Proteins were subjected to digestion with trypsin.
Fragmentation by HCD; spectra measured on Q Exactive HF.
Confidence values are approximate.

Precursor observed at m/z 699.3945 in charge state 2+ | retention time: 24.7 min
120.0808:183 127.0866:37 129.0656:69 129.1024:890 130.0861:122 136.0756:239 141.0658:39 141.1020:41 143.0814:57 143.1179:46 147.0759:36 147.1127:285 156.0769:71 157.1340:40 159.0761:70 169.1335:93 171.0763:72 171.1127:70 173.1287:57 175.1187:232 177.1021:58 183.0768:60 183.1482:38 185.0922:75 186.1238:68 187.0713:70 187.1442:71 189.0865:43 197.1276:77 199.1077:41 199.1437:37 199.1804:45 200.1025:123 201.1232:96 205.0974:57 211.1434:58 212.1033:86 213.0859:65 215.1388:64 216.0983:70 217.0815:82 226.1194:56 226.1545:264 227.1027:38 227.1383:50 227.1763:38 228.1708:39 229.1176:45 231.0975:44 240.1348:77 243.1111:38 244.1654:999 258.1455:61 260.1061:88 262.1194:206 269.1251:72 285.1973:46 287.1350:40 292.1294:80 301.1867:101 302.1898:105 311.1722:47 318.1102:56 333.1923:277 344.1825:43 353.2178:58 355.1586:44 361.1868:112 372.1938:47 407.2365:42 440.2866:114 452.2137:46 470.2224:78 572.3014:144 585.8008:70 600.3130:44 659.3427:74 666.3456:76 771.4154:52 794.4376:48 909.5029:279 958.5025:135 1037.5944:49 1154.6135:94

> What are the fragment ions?
  147.1127 y1
  244.1654 y2
  440.2866 y4
  909.5029 y9
  1037.5944 y10
  205.0974 b2
  262.1194 b3
  361.1868 b4
  958.5025 b10
  1154.6135 b12
  129.1024 y1-H2O
  130.0861 y1-NH3
  226.1545 y2-H2O
  227.1383 y2-NH3
  794.4376 y8-H2O
  177.1021 a2
  333.1923 a4
  470.2224 internal PVGSE
  120.0808 imm(F)

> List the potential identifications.
- FGGVKPVGSEPVPK [firm, 99%]

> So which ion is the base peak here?
You are looking at y2 at m/z 244.1654, which corresponds to the last 2 residues (PK), charge 1+.